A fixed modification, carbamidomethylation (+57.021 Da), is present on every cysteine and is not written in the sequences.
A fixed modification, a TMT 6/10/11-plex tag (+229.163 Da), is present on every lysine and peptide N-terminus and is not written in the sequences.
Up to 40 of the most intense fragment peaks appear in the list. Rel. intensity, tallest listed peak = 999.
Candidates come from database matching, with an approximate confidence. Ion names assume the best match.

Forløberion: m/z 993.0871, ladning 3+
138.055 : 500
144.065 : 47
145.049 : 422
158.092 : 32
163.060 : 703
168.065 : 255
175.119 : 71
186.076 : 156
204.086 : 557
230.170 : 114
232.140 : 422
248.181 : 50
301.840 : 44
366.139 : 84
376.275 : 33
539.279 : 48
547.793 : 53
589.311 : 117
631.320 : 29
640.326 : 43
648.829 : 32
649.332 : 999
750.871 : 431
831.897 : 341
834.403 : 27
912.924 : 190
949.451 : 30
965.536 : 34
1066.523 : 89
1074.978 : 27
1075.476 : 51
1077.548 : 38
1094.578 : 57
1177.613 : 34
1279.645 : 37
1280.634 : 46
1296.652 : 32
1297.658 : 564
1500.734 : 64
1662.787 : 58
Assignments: HexNAc fragment (138.055), HexNAc fragment (144.065), y1-NH3 (158.092), HexNAc-2H2O (168.065), y1 (175.119), HexNAc-H2O (186.076), HexNAc (204.086), whole tag (230.170), y2 (232.140), HexHexNAc (366.139), Y0²⁺ (547.793), Y1²⁺ (649.332), Y2²⁺ (750.871), Y3²⁺ (831.897), Y4²⁺ (912.924), Y0 (1094.578), Y1 (1297.658), Y2 (1500.734), Y3 (1662.787)
Match: NVTFGDGR plus an N-glycan near 1882 Da; its composition is open, taking the precursor as the M+1 isotope peak [90%]
Neutral mass: 2976.239 Da

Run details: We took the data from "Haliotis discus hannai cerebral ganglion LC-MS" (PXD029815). The sample was obtained from Haliotis discus hannai. Conditions of this sample: run type: fraction series; material: cerebral ganglion; time of day: 00:00 (group D) and 12:00 (group L) mixed in TMT set. For digestion, trypsin was used. MS/MS on LTQ FT, fragmentation by HCD.